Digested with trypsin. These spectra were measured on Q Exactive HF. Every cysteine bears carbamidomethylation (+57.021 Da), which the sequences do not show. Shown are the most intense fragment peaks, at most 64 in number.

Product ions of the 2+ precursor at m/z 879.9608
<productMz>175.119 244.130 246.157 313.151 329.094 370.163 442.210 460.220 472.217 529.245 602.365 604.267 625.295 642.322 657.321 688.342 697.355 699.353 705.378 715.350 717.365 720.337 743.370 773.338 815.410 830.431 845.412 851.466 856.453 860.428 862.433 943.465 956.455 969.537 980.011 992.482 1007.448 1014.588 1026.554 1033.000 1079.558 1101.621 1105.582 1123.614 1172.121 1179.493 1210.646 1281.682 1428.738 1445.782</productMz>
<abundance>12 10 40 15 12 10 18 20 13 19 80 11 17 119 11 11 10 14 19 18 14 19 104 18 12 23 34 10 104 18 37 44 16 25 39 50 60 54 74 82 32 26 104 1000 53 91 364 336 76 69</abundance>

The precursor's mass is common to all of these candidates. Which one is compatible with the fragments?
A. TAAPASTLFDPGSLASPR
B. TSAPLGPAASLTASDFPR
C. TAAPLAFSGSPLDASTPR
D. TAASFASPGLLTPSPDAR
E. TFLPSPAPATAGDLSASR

D, peptide TAASFASPGLLTPSPDAR. Series b and y, matched ions: 2 for A, 1 for B, 3 for C, 11 for D and 2 for E.

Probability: 0.99
Peak annotations: 175.119 is y(1), 244.130 is b(3), 246.157 is y(2), 313.151 is b(4)-H2O, 460.220 is b(5)-H2O, 625.295 is y(6)-NH3, 642.322 is y(6), 743.370 is y(7), 856.453 is y(8), 969.537 is y(9), 1026.554 is y(10), 1123.614 is y(11), 1210.646 is y(12), 1281.682 is y(13)